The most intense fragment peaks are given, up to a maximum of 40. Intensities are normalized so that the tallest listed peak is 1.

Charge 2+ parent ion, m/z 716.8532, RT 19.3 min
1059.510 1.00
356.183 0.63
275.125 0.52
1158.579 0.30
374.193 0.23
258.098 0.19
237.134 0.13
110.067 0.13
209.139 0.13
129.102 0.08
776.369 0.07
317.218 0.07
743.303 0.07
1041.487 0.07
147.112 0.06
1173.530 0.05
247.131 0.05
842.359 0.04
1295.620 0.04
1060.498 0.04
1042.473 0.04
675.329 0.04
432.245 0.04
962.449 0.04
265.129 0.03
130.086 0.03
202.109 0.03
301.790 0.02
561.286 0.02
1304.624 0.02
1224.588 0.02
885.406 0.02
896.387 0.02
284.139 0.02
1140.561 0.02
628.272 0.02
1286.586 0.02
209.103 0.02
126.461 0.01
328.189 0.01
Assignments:
| m/z | ion |
|---|---|
| 147.112 | y1 |
| 317.218 | y3 |
| 432.245 | y4 |
| 561.286 | y5 |
| 675.329 | y6 |
| 776.369 | y7 |
| 962.449 | y8 |
| 1059.510 | y9 |
| 1158.579 | y10 |
| 275.125 | b2 |
| 374.193 | b3 |
| 1286.586 | b11 |
| 129.102 | y1-18 |
| 130.086 | y1-17 |
| 1042.473 | y9-17 |
| 1140.561 | y10-18 |
| 356.183 | b3-18 |
| 247.131 | a2 |
| 209.139 | internal HV-28 |
| 237.134 | internal HV |
| 284.139 | internal PW |
| 628.272 | internal PWTNE |
| 743.303 | internal PWTNED |
Best match: HHVPWTNEDGLK (0.99)
Formula: C64H93N19O19
Calculated mass: 1431.6895 Da
Error: +1.6 ppm
Intensity explained: 83%
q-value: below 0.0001
Protein: Uncharacterized protein (SMACR_01474, A0A8S8ZUC3)
Position in protein: 67-78
Organism: Sordaria macrospora
Observed mass: 1431.692 Da
Order not fixed by the main ion series: G10-L11

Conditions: The sample was prepared from Sordaria macrospora. Sample conditions: strain: R19027 (wild type); genotype: wild type; genome: PRJNA391581; material: mycelium; time: 7 days; medium: BMM liquid medium; method: trypsin digestion, pH 8. Digestion of the proteins employed trypsin.